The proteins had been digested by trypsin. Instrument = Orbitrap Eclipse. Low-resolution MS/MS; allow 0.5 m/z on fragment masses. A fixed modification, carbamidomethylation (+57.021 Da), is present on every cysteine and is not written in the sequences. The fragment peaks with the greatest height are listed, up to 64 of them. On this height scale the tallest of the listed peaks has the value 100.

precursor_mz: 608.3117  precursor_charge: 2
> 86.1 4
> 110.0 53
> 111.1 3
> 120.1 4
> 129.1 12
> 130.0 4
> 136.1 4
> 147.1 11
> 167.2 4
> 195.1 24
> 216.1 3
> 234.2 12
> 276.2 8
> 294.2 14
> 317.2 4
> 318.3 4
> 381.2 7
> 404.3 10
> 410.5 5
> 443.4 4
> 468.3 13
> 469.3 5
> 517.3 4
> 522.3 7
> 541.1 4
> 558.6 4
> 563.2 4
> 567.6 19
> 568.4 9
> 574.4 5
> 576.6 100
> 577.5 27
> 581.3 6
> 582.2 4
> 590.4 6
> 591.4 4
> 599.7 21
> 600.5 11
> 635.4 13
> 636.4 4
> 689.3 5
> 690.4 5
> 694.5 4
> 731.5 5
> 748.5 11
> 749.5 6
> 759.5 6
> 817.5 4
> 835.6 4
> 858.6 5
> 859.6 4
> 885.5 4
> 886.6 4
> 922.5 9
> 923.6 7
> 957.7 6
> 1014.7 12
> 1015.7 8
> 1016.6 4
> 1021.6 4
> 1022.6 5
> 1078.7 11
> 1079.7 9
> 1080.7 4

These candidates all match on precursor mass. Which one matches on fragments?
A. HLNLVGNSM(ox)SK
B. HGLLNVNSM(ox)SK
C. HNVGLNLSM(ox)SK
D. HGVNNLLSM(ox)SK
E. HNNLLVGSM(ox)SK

HGVNNLLSM(ox)SK (D). The b and y ions that match come to 10 for A, 11 for B, 11 for C, 17 for D and 7 for E.

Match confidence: secure
Identified fragments: b2 = 195.1, precursor-H2O++ = 599.7, b3 = 294.2, y4 = 468.3, b6 = 635.4, y2 = 234.2, y1-H2O = 129.1, b7 = 748.5, y10 = 1078.7, y1 = 147.1, y8 = 922.5, y10 13C = 1079.7, b3-H2O = 276.2, y8 13C = 923.6, y3 = 381.2, b5 = 522.3, b7 13C = 749.5, y5 = 581.3, b7-NH3 = 731.5, y4 13C = 469.3, b6 13C = 636.4, imm(L/I) = 86.1, b8-H2O = 817.5, y6 = 694.5, b8 = 835.6, y9 = 1021.6, a2 = 167.2